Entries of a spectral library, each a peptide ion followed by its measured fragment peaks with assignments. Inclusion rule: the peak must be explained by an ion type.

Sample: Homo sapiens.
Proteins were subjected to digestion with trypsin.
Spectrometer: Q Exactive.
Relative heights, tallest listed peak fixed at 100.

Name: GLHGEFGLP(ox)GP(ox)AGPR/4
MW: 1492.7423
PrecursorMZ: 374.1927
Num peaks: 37
110.071 13 H immonium
112.087 2 R-NH3 immonium
120.081 100 F immonium
127.086 2 int(GP-CO)
143.082 29 int(P(ox)G-CO)
143.118 15 a2
155.080 2 int(GP)
157.097 11 int(P(ox)A-CO)
158.092 3 y1-NH3
171.076 37 int(P(ox)G)
171.112 2 b2
175.119 25 y1
185.092 3 int(P(ox)A)
255.145 9 y2-NH3
257.142 41 y5^2+
272.170 11 y2
308.170 4 b3
312.167 5 y3-NH3
318.182 11 int(FGL)
324.129 3 int(HGE)
329.193 48 y3
342.178 22 y7^2+
349.667 2 b7^2+
365.193 3 b4
383.205 8 y4-NH3
400.230 55 y4
406.203 2 b8^2+
494.236 6 b5
513.278 38 y5
570.298 22 y6
670.326 6 a7
680.310 3 b7-H2O
683.348 12 y7
698.325 43 b7
783.410 8 a8
793.395 4 b8-H2O
811.409 26 b8
P(correct): 90%